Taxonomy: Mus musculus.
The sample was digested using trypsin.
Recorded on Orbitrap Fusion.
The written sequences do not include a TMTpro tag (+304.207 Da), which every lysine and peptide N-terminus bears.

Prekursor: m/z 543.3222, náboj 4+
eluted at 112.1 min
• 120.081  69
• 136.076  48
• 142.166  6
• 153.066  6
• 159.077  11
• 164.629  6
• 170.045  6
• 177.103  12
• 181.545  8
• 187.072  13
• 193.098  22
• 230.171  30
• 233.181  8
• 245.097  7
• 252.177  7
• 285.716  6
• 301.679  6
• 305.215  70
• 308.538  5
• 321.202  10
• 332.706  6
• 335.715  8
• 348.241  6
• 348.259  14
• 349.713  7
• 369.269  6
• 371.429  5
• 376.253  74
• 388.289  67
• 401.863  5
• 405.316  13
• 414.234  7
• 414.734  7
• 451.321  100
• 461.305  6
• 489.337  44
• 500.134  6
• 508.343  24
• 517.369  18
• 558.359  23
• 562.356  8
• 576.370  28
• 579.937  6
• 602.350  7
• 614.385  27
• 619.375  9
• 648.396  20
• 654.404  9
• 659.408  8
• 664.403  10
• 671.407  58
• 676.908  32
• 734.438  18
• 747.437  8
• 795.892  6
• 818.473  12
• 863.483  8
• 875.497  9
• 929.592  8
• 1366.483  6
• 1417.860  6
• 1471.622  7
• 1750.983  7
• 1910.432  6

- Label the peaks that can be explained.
  m/z 120.081: imm. F
m/z 136.076: imm. Y
m/z 159.077: int TG
m/z 187.072: int GE
m/z 305.215: tag ion
m/z 348.259: a1+
m/z 376.253: b1+
m/z 451.321: y1+
m/z 489.337: b2+
m/z 558.359: b3-H2O+
m/z 562.356: int EK
m/z 576.370: b3+
m/z 614.385: y2+
m/z 619.375: int GEK
m/z 648.396: b7++
m/z 654.404: y6++
m/z 659.408: b4-H2O+
m/z 671.407: y3+
m/z 676.908: b8++
m/z 734.438: b5+
m/z 747.437: y8++
m/z 818.473: y4+
m/z 863.483: b6+
m/z 875.497: y5+

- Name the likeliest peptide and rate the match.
  ALSTGEKGFGYK
Estimated probability: 0.99

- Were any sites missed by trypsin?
  Total missed: 1 (after K7).

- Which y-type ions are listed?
  y1, y2, y3, y4, y5, y6 and y8.

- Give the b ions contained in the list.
  b1, b2, b3, b5, b6, b7 and b8.

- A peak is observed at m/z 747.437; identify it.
  Ion y8++ is the peak at m/z 747.437: the last 8 residues (GEKGFGYK), charge 2+.